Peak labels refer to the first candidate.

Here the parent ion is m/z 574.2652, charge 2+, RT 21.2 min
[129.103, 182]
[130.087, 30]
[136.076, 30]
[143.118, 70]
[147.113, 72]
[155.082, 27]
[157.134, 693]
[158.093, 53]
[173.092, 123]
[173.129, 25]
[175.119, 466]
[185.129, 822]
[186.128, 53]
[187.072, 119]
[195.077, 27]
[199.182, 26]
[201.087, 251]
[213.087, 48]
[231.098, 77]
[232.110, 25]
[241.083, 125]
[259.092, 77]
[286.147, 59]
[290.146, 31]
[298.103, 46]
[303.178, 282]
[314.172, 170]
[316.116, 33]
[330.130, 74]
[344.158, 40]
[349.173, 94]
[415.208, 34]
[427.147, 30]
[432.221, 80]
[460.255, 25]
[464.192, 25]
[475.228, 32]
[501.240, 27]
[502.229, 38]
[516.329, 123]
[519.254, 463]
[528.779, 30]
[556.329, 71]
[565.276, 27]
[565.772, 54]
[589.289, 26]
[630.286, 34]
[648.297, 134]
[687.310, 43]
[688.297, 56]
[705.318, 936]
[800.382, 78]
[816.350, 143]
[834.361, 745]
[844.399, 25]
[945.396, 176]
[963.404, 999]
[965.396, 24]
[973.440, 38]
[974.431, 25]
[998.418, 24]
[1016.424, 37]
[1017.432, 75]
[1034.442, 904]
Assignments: 157.134 -> a2, 158.093 -> y1-NH3, 173.092 -> internal AE-CO, 175.119 -> y1, 185.129 -> b2, 187.072 -> internal EG, 201.087 -> internal AE, 231.098 -> internal EE-CO, 241.083 -> internal EE-H2O, 259.092 -> internal EE, 298.103 -> internal EEG-H2O, 303.178 -> y2, 314.172 -> b3, 316.116 -> internal EEG, 330.130 -> internal AEE, 344.158 -> y6-H2O 2+, 432.221 -> y3, 501.240 -> y4-H2O, 502.229 -> y4-NH3, 519.254 -> y4, 630.286 -> y5-H2O, 648.297 -> y5, 687.310 -> y6-H2O, 688.297 -> y6-NH3, 705.318 -> y6, 816.350 -> y7-H2O, 834.361 -> y7, 945.396 -> y8-H2O, 963.404 -> y8, 1016.424 -> y9-H2O, 1034.442 -> y9
Rank 1: IAEEGESEQR
How sure: 99%
Mods: none | Theoretical neutral mass: 1146.5153 Da | Mass error: +0.5 ppm | Explained intensity: 84% | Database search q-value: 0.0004 | Source protein: Phosphoacetylglucosamine mutase (pgm, A0A1C9CW41) | Residues: 396-405 | Neutral mass: 1146.516 Da | Order not shown by the fragments: none

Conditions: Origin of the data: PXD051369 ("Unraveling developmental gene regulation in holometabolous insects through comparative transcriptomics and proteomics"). Organism of origin: Bombyx mori. The sample: material: whole animal; time: pupa, day 3 post-pupation; stage: pupa. Proteins were digested with trypsin. The mass spectrometer used was Orbitrap Exploris 480, with HCD as the fragmentation method.